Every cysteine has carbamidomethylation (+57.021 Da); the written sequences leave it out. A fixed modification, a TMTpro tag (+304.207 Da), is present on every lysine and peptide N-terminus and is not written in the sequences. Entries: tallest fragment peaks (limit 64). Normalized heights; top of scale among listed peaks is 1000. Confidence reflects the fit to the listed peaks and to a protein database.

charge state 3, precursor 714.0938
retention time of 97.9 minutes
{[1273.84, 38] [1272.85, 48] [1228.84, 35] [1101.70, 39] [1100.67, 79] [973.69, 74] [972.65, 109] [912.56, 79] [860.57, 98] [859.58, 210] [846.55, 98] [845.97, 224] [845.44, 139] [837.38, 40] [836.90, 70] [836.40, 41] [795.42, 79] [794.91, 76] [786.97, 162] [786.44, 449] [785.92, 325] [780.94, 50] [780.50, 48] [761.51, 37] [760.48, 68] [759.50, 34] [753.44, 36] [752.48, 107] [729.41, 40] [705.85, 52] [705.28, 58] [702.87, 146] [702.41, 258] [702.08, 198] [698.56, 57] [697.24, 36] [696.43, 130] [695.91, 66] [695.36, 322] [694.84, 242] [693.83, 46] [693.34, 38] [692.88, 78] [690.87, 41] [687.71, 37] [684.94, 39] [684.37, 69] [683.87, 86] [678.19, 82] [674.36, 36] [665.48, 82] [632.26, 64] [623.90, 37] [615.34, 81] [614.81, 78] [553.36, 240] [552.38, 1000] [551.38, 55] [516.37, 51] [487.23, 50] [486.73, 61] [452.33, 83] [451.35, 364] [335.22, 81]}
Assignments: 552.38 (y2); 786.44 (b11-H2O++); 451.35 (y1); 695.36 (b9++); 553.36 (y2 isotope); 845.97 (b12++); 859.58 (b5); 972.65 (b6); 752.48 (y4); 860.57 (b5 isotope); 452.33 (y1 isotope); 665.48 (y3); 615.34 (b8++); 1100.67 (b7); 912.56 (y5); 973.69 (b6 isotope); 760.48 (b4); 690.87 (y9++); 729.41 (b10-H2O++); 1101.70 (b7 isotope); 761.51 (b4 isotope); 753.44 (y4 isotope); 1228.84 (b8)
Sequence: LQTLVLQQCSITK - 99%
Modified residues: only the fixed ones
Chemical formula: C82[13C]14H168N20[15N]4O27S
Precursor error: +0.6 ppm
Share of listed intensity explained: 53%
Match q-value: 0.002
From protein: NACHT, LRR and PYD domains-containing protein 7 (NLRP7, Q8WX94)
Location: 877-889
Precursor neutral mass: 2139.260 Da
Order taken from the database: L1-L4

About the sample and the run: Species sampled: Homo sapiens. Sample details: strain: Ramos; material: cells; extract: streptavidin enrichment of probe-labelled proteins (protein-directed ABPP); method: TMT multiplex, MS3, Orbitrap; multiplexed conditions: DMSO or competitors FWG-1A, FWG-1B, FWG-2A, FWG-2B (50 µM, 3 h) followed by alkyne probes FWG-3A, FWG-3B, FWG-4A, FWG-4B (10 µM, 1 h); fraction: 01. The proteins were cleaved with trypsin. Fragmentation was done with CID. Expect fragment mass errors of up to 0.5 m/z.